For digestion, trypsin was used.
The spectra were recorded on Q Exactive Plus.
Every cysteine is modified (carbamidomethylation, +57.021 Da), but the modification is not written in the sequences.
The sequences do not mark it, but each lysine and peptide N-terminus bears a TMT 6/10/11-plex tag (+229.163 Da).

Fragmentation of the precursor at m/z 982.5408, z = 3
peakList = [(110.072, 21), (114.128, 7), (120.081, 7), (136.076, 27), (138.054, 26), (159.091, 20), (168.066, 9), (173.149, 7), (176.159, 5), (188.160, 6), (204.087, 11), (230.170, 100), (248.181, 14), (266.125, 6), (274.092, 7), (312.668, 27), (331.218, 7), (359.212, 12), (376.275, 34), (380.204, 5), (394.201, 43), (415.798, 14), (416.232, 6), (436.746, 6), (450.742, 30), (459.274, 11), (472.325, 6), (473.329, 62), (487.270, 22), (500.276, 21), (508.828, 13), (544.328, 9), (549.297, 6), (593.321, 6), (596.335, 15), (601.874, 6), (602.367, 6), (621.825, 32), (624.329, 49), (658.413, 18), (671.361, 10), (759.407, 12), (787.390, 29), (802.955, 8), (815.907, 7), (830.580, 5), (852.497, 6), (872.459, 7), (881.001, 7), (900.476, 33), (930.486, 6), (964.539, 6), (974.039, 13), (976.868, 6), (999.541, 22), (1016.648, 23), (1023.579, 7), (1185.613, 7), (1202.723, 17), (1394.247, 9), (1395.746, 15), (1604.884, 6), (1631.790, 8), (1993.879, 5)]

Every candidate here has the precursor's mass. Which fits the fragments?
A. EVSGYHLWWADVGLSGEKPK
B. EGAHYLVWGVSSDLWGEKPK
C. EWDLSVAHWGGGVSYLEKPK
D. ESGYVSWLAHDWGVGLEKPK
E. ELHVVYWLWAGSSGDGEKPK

EGAHYLVWGVSSDLWGEKPK, choice B. Matched b and y fragment ions: 8 for A, 32 for B, 5 for C, 5 for D and 7 for E.

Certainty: 99%
Fragment annotation: 376.275: y1; 473.329: y2; 830.580: y3; 415.798: y3^2; 1016.648: y5; 508.828: y5^2; 1202.723: y6; 601.874: y6^2; 658.413: y7^2; 1604.884: y10; 802.955: y10^2; 852.497: y11^2; 881.001: y12^2; 974.039: y13^2; 1023.579: y14^2; 359.212: b1; 416.232: b2; 487.270: b3; 624.329: b4; 312.668: b4^2; 787.390: b5; 394.201: b5^2; 900.476: b6; 450.742: b6^2; 999.541: b7; 500.276: b7^2; 1185.613: b8; 593.321: b8^2; 621.825: b9^2; 671.361: b10^2; 815.907: b13^2; 872.459: b14^2; 331.218: a1; 459.274: a3; 596.335: a4; 976.868: p-17^3; 266.125: GAH internal; 544.328: GEK internal; 110.072: Imm-H; 136.076: Imm-Y; 159.091: Imm-W; 230.170: whole tag